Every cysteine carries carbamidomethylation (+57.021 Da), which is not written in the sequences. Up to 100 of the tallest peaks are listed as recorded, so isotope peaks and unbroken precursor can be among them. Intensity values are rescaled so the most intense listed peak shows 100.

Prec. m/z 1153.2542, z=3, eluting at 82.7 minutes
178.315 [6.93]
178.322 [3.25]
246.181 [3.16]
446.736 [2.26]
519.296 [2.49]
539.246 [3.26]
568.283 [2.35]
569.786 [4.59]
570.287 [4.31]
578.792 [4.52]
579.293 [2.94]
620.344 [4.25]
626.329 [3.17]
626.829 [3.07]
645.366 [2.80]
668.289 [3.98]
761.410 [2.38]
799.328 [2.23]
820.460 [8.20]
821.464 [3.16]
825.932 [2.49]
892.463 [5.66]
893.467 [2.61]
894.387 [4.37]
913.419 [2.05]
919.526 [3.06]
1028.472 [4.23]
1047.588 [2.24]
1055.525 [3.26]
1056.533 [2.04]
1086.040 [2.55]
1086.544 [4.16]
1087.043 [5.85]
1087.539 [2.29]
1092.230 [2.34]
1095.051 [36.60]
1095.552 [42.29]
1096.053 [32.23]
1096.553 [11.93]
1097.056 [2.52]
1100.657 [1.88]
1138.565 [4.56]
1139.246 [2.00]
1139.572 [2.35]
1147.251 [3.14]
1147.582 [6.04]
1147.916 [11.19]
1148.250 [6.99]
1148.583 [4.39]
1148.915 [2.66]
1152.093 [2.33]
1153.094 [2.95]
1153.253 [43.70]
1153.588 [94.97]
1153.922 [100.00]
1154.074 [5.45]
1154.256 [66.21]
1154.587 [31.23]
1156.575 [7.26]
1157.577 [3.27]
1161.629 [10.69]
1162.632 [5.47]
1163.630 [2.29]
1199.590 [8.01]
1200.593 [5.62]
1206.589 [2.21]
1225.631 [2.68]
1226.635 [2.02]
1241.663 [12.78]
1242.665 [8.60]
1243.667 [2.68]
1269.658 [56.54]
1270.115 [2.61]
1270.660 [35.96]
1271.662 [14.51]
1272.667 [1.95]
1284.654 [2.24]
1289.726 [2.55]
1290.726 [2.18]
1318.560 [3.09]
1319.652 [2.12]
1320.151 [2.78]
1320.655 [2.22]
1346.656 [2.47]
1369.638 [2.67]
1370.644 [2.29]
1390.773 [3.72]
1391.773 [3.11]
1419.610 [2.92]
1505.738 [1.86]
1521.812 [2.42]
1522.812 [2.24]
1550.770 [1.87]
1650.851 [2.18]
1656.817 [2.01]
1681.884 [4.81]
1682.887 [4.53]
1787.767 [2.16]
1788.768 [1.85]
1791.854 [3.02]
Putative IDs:
1) GQPREPQVYTLPPSQEEMTKNQVSLTCLVK, probability 99%
PTMs: only the fixed ones | Protein match: Immunoglobulin heavy constant gamma 4 (IGHG4, P01861) | Location: 221-250 | Organism: Homo sapiens | Order not shown by the fragments: G1-E5, P6-V8, P12-E16, S24-L25, C27-L28, V29-K30
Peak identities: 246.181 (y2), 446.736 (b8++), 519.296 (y4), 539.246 (internal-PPSQE), 568.283 (b5), 569.786 (b10-H2O++), 570.287 (b10-H2O++ M+1), 578.792 (b10++), 579.293 (b10++ M+1), 620.344 (y5), 626.329 (b11-H2O++), 626.829 (b11-H2O++ M+1), 645.366 (y11++), 668.289 (internal-PPSQEE), 761.410 (y13++), 820.460 (y7), 821.464 (y7 M+1), 825.932 (y14++), 892.463 (b8), 893.467 (b8 M+1), 919.526 (y8), 1047.588 (y9), 1055.525 (b9), 1056.533 (b9 M+1), 1086.040 (y19-H2O++), 1086.544 (y19-NH3++), 1087.043 (y19-NH3++ M+1), 1087.539 (y19-NH3++ M+2), 1095.051 (y19++), 1095.552 (y19++ M+1), 1096.053 (y19++ M+2), 1096.553 (y19++ M+3), 1138.565 (b10-H2O), 1139.572 (b10-H2O M+1), 1147.251 (prec-H2O+++), 1147.582 (prec-H2O+++ M+1), 1147.916 (prec-H2O+++ M+2), 1148.250 (prec-H2O+++ M+3), 1153.253 (prec+++), 1153.588 (prec+++ M+1), 1153.922 (prec+++ M+2), 1154.256 (prec+++ M+3), 1156.575 (b10), 1157.577 (b10 M+1), 1161.629 (y10), 1162.632 (y10 M+1), 1163.630 (y10 M+2), 1241.663 (a11), 1242.665 (a11 M+1), 1243.667 (a11 M+2), 1269.658 (b11), 1270.115 (b22++), 1270.660 (b11 M+1), 1271.662 (b11 M+2), 1272.667 (b11 M+3), 1289.726 (y11), 1290.726 (y11 M+1), 1319.652 (b23++), 1320.151 (b23++ M+1), 1320.655 (b23++ M+2), 1390.773 (y12), 1391.773 (y12 M+1), 1521.812 (y13), 1522.812 (y13 M+1), 1650.851 (y14)

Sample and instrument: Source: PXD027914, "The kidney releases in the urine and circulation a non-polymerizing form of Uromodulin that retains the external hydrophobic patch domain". Taxonomy: Homo sapiens. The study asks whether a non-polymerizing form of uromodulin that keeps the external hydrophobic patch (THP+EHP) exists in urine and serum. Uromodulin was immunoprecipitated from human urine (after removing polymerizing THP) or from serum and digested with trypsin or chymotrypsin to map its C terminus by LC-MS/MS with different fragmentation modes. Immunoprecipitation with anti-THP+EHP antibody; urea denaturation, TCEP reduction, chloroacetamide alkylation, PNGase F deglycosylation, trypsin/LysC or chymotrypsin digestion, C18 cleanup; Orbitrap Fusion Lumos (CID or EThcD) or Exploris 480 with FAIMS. Sample details: method: Orbitrap Fusion Lumos, trypsin digest, EThcD. enzyme=trypsin. MS2 fragmentation method: HCD.